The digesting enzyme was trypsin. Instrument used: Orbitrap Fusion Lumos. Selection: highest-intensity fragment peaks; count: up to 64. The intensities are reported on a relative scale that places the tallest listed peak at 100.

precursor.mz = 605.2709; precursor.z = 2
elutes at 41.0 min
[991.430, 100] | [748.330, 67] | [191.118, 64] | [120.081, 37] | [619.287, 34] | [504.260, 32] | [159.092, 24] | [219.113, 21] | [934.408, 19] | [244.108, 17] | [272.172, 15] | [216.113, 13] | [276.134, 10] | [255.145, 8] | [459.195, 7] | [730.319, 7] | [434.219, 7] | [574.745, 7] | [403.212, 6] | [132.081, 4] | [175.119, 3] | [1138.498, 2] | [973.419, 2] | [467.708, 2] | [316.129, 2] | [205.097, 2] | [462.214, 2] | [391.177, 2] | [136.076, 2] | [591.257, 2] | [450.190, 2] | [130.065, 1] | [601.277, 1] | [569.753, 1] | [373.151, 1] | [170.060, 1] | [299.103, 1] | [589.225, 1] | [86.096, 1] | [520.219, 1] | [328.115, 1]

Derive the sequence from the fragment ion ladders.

Precursor (2+) at m/z 605.2709: neutral mass 1208.527 Da.

y series read C-terminus first; origin at water plus a proton (19.018):
y1 175.119: +156.101 = R
y2 272.172: +97.053 = P
y3 403.212: +131.040 = M
y4 504.260: +101.048 = T
y5 619.287: +115.027 = D
y6 748.330: +129.043 = E
y7 934.408: +186.078 = W
y8 991.430: +57.022 = G
y9 1138.498: +147.068 = F
The last y ion falls 71.04 short of MH+, which corresponds to A

Reading the b ions from the N-terminus, with a proton (1.007) as the start:
b2 219.113: +218.106 = a gap that could be A + F
b3 276.134: +57.021 = G
b4 462.214: +186.080 = W
b5 591.257: +129.043 = E

The peptide that matches is AFGWEDTMPR, with a calculated mass of 1208.528 Da.

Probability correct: 99%
Annotated peaks: y1 175.12, y2 272.17, y3 403.21, y4 504.26, y5 619.29, y6 748.33, y7 934.41, y7^2 467.71, y8 991.43, y9 1138.50, y9^2 569.75, b2 219.11, b3 276.13, b4 462.21, b5 591.26, y2-NH3 255.15, y5-H2O 601.28, y6-H2O 730.32, y7-NH3^2 459.20, y8-H2O 973.42, a2 191.12, a4 434.22, int FG 205.10, int GW-CO 216.11, int GW 244.11, int WE 316.13, int GWE 373.15, int FGW 391.18, int FGWE 520.22, imm. F 120.08, imm. W 159.09